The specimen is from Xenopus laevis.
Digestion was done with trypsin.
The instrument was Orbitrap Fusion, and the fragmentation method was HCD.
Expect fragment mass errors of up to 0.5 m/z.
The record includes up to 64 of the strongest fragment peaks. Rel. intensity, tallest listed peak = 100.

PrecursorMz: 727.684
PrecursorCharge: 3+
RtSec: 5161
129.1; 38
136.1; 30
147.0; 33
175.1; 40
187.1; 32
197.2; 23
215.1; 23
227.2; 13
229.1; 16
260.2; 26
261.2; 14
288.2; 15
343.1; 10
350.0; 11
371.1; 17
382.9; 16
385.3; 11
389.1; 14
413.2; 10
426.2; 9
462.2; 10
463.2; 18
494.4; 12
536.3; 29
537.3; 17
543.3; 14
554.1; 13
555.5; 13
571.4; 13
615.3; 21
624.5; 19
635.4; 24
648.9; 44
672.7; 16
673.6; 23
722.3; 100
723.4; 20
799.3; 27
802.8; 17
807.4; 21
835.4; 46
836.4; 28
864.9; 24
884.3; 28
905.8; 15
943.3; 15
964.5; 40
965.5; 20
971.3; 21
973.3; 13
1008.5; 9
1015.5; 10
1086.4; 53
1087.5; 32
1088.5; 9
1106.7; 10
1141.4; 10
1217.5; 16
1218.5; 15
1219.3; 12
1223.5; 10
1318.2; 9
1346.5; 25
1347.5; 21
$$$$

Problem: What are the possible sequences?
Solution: AMFQHLAGDDMEISVFELK
Probability: 99%

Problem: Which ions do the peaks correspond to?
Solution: y6 at 722.3; b10 at 1086.4; y7 at 835.4; y8 at 964.5; a2 at 175.1; y1-H2O at 129.1; y1 at 147.0; b10 13C at 1087.5; y4 at 536.3; y7 13C at 836.4; b7 at 799.3; y2 at 260.2; b12 at 1346.5; y5 at 635.4; b5 at 615.3; b9 at 971.3; b12 13C at 1347.5; y8 13C at 965.5; y6 13C at 723.4; y3-H2O at 371.1; b11 at 1217.5; b11 13C at 1218.5; y3 at 389.1; b3 at 350.0

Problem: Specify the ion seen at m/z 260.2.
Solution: The signal at m/z 260.2 is annotated y2: the last 2 residues (LK), charge 1+.

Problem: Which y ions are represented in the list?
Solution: y1, y2, y3, y4, y5, y6, y7 and y8.

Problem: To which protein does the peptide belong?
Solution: Calpain-1 catalytic subunit (capn11.L, Q6PAF2), residues 540 to 558.

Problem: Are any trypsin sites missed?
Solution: Count: 0.